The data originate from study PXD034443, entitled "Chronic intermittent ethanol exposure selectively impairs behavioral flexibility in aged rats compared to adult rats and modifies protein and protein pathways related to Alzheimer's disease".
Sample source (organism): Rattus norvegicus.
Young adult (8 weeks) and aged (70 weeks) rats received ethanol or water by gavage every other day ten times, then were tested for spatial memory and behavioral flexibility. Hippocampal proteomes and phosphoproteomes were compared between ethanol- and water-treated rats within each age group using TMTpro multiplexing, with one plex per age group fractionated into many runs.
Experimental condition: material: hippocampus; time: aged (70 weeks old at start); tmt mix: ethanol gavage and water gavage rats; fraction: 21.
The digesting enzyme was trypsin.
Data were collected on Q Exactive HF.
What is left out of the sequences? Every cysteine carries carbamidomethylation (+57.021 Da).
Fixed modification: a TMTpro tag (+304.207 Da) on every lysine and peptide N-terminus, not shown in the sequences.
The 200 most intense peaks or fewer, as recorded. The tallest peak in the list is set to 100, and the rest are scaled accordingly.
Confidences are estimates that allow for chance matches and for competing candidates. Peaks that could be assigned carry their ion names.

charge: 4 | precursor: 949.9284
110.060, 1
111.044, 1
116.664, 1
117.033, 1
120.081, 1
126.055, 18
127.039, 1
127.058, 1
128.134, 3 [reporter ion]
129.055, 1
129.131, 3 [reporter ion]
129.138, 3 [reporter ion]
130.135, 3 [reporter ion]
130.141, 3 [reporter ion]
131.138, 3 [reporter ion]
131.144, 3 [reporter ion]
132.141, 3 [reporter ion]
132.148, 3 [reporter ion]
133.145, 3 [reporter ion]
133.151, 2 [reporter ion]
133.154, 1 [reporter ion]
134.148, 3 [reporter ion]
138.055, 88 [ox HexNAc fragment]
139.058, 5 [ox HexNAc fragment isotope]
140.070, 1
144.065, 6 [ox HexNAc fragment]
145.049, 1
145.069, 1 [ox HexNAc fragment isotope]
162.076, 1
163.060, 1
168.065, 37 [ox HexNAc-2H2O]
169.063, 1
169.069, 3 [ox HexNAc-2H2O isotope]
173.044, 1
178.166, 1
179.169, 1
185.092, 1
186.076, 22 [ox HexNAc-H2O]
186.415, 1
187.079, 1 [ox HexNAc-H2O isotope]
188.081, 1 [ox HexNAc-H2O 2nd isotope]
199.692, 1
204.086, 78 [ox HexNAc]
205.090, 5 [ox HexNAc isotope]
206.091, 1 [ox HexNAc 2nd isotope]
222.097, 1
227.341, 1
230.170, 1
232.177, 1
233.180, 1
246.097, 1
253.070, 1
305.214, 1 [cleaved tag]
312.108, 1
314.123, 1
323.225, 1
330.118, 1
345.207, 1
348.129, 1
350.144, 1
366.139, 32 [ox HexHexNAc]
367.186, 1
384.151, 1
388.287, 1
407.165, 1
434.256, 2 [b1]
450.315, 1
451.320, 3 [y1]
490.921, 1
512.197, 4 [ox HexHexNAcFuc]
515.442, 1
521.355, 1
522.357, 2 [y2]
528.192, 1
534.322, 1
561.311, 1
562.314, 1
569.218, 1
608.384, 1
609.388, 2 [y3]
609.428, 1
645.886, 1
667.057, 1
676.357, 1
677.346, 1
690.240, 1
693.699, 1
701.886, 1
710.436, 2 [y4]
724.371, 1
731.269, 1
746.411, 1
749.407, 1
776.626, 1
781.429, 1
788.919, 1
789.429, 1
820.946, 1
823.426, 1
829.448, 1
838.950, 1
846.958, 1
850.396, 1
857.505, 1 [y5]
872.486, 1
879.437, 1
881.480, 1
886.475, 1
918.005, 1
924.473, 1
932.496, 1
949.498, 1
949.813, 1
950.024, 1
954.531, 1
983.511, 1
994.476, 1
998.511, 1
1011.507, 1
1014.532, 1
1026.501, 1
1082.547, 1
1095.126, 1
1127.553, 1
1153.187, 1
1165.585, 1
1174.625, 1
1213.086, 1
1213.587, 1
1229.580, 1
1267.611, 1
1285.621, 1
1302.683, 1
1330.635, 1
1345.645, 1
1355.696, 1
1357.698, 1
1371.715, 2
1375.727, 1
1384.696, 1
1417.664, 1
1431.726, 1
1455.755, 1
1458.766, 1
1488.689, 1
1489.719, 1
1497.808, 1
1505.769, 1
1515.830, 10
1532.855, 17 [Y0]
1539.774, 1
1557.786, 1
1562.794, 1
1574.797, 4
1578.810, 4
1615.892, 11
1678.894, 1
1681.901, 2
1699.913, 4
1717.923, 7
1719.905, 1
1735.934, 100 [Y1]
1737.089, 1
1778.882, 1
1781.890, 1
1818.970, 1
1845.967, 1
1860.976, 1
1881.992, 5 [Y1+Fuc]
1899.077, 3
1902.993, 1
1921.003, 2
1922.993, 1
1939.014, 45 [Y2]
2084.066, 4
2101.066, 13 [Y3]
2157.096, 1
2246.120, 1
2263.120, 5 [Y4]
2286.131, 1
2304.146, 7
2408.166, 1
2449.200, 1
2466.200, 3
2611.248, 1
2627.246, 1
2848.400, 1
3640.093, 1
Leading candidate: EQNFTSAK plus an N-glycan near 2264 Da; its composition is open
Confidence: 90%